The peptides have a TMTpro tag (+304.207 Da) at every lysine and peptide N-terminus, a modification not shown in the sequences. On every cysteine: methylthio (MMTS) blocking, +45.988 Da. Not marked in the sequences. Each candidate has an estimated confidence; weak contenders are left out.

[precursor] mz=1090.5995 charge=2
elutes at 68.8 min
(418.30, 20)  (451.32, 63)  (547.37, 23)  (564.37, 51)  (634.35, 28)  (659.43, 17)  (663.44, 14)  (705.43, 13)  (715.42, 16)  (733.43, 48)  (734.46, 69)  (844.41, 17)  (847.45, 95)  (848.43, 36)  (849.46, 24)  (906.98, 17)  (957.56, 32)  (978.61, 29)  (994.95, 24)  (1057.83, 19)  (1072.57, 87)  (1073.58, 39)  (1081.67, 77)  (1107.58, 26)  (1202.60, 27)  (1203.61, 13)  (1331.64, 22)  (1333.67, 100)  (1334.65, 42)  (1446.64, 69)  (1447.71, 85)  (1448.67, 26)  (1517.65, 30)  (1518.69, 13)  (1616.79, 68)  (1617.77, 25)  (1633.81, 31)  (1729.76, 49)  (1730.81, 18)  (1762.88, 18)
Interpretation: LESVNPEEEDAVLK
Match confidence: very strong
Competing matches: none in contention
Formula: C83[13C]14H160N18[15N]4O33; Protein: Isoform 3 of Formin-1 (FMN1, Q68DA7-3); Protein positions: 45-58; Protein's organism: Homo sapiens; Order not fixed by the main ion series: P6-E7
Assigned peaks: 418.30 = b1, 451.32 = y1, 547.37 = b2 or y2-17, 564.37 = y2, 634.35 = b3, 663.44 = y3, 705.43 = a4, 715.42 = b4-18, 733.43 = b4, 734.46 = y4, 847.45 = b5, 848.43 = b5 M+1, 849.46 = y5, 978.61 = y6, 1081.67 = p-18^2, 1107.58 = y7, 1202.60 = b8, 1203.61 = b8 M+1, 1331.64 = b9, 1333.67 = y9, 1334.65 = y9 M+1, 1446.64 = b10, 1447.71 = y10, 1448.67 = y10 M+1, 1517.65 = b11, 1518.69 = b11 M+1, 1616.79 = b12, 1617.77 = b12 M+1, 1633.81 = y12, 1729.76 = b13, 1730.81 = b13 M+1, 1762.88 = y13

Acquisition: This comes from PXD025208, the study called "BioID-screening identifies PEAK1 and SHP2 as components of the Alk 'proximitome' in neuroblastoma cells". Sampled organism(s): Homo sapiens. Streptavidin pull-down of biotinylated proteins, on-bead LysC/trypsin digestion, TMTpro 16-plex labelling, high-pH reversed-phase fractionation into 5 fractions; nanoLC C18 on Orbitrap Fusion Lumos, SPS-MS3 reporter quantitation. Sample conditions: strain: neuroblastoma cell line expressing inducible ALK-BirA*; material: cells; extract: streptavidin pull-down of biotinylated proteins. Digestion protease: trypsin. Note that the data were acquired on Orbitrap Fusion Lumos with CID fragmentation. Fragments were measured at unit resolution, so match them within 0.5 m/z.